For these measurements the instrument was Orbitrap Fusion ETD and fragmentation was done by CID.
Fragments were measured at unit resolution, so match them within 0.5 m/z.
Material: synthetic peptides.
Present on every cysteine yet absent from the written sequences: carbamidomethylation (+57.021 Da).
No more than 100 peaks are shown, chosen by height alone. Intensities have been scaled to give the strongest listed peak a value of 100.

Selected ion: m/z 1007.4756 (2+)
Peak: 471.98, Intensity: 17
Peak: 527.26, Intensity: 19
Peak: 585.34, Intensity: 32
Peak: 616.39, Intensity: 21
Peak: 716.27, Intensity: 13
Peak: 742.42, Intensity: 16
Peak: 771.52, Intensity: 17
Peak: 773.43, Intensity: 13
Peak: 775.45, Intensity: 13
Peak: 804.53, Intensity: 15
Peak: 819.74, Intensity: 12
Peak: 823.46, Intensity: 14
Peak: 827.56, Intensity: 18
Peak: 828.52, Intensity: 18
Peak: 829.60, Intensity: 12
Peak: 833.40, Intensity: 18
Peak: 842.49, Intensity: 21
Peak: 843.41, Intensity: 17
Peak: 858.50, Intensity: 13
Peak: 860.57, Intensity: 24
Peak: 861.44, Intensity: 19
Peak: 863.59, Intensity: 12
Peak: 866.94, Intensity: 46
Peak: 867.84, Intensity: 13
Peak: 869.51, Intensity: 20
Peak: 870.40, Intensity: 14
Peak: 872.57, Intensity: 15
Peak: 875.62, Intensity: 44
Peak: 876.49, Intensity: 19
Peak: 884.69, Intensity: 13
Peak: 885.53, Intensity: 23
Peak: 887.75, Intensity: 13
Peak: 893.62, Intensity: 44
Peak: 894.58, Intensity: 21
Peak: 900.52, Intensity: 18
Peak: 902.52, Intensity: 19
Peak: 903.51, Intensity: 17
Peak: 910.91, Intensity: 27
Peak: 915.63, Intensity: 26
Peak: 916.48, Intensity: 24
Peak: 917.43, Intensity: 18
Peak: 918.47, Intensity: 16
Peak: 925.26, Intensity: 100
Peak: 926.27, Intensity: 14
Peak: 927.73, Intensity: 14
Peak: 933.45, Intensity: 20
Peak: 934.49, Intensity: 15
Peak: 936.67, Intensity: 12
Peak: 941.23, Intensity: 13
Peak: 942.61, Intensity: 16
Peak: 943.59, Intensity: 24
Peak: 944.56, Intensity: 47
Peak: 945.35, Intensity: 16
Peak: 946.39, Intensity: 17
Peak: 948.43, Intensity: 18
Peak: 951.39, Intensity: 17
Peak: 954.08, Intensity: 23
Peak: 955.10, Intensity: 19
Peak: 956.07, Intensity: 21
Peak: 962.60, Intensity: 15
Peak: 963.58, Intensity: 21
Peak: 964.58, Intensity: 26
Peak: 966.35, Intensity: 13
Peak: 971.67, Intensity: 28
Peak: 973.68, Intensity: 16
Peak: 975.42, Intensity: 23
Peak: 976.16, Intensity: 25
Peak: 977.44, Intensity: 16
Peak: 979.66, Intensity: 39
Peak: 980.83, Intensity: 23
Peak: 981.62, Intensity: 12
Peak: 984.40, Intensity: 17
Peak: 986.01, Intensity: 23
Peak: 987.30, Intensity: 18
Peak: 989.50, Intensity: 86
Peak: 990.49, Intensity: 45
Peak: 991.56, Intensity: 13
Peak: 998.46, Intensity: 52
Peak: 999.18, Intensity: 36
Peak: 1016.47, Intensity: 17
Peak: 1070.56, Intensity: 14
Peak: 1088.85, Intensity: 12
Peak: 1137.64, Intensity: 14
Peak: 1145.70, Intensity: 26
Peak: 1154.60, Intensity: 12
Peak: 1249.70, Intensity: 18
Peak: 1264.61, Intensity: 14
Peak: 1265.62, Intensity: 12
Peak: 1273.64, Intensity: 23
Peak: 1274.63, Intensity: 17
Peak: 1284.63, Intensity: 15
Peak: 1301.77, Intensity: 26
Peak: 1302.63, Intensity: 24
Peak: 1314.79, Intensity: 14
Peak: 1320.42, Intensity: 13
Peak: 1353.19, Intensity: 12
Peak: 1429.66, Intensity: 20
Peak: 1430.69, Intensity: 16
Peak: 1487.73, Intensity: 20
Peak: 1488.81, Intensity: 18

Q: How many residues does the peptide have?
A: Residues: 17.

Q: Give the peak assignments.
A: y4+ (527.26); b5+ (585.34); b7-H2O+ (842.49); b7+ (860.57); y7+ (869.51); y7+ iso1 (870.40); b15++ (875.62); y15++ (893.62); b8-NH3+ (900.52); b16++ (925.26); y8+ (998.46); b10+ (1145.70); y10+ (1154.60); b11+ (1273.64); b11+ iso1 (1274.63); y11-NH3+ (1284.63); y11+ (1301.77); y11+ iso1 (1302.63); y12+ (1429.66); y12+ iso1 (1430.69); b13+ (1487.73); b13+ iso1 (1488.81)

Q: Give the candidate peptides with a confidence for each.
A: DIQDLKFGVEQDVDM[Oxidation]VF (99%)

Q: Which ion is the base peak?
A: m/z 925.26 corresponds to b16++, i.e. the first 16 residues (DIQDLKFGVEQDVDMV), charge 2+.

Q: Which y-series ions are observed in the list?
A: y4, y7, y8, y10, y11, y12 and y15.